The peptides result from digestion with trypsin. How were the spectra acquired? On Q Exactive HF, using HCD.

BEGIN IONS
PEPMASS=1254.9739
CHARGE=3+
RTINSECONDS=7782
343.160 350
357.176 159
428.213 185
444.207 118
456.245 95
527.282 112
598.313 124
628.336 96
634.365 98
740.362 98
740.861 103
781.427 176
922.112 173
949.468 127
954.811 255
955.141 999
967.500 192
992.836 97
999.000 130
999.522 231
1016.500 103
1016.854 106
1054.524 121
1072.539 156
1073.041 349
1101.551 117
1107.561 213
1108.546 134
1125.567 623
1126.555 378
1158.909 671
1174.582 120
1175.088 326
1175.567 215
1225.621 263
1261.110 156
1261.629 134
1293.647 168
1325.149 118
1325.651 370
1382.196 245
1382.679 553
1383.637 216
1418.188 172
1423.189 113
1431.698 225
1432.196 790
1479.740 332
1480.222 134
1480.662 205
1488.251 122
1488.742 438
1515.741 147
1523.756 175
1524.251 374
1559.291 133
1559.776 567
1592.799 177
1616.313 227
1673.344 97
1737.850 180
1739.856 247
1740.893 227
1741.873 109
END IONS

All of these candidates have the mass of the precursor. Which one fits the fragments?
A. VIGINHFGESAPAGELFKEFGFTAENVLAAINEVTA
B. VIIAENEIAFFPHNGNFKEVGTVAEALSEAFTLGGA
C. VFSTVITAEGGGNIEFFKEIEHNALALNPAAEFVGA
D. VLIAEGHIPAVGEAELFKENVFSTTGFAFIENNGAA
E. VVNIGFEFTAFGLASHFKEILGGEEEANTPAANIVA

Chosen: A (VIGINHFGESAPAGELFKEFGFTAENVLAAINEVTA). For the b and y ions, the match counts are 19 for A, 3 for B, 0 for C, 0 for D and 1 for E.

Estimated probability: 0.99
Interpreted peaks: 343.160 is internal ENV, 357.176 is internal INE, 428.213 is internal AINE, 444.207 is internal NEVT, 456.245 is internal ENVL, 628.336 is y6-H2O, 634.365 is b6, 740.362 is b15²⁺, 740.861 is b15²⁺ M+1, 781.427 is b7, 949.468 is b9-H2O, 967.500 is b9, 999.000 is b19²⁺, 1054.524 is b10, 1072.539 is b20²⁺, 1073.041 is b20²⁺ M+1, 1107.561 is b11-H2O, 1108.546 is b11-NH3, 1125.567 is b11, 1174.582 is b22²⁺, 1175.088 is b22²⁺ M+1, 1225.621 is y12-H2O, 1293.647 is b13, 1325.149 is b25²⁺, 1382.196 is b26²⁺, 1423.189 is b27-NH3²⁺, 1431.698 is b27²⁺, 1479.740 is b15, 1488.251 is b28²⁺, 1523.756 is b29²⁺, 1524.251 is b29²⁺ M+1, 1559.291 is b30²⁺, 1592.799 is b16, 1739.856 is b17